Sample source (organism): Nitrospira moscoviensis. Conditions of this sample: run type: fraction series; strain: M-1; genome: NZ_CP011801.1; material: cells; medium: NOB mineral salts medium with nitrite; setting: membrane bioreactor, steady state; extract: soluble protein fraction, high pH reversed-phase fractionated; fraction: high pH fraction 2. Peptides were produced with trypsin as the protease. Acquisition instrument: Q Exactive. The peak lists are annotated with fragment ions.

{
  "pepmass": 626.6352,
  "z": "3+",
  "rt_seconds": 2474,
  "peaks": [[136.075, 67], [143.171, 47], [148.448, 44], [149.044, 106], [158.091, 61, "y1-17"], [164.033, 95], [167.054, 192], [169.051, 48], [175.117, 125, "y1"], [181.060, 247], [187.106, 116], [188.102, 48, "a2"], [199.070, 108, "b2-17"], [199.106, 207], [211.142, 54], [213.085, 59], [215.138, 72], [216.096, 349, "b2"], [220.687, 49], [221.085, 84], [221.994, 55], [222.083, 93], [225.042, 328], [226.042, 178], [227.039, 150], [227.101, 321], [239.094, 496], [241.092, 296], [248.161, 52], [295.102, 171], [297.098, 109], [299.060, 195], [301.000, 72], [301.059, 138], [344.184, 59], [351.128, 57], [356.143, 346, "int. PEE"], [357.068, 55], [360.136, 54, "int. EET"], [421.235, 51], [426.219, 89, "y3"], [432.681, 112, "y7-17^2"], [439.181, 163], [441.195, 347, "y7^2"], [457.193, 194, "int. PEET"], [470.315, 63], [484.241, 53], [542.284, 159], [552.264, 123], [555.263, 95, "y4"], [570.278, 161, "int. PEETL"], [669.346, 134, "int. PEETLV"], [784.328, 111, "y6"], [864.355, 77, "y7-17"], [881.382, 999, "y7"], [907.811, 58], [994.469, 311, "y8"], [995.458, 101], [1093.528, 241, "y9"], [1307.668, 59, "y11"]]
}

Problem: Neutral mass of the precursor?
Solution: Subtract 1.00728 from the m/z and multiply the result by 3: 1876.884 Da.

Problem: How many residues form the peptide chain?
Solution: It has 16 residues.

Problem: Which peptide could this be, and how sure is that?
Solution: SQPEETLVLPNDEHNR (0.99)

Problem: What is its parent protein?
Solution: Putative Mercuric reductase (NITMOv2_1011, A0A0K2G917), residues 2 to 17.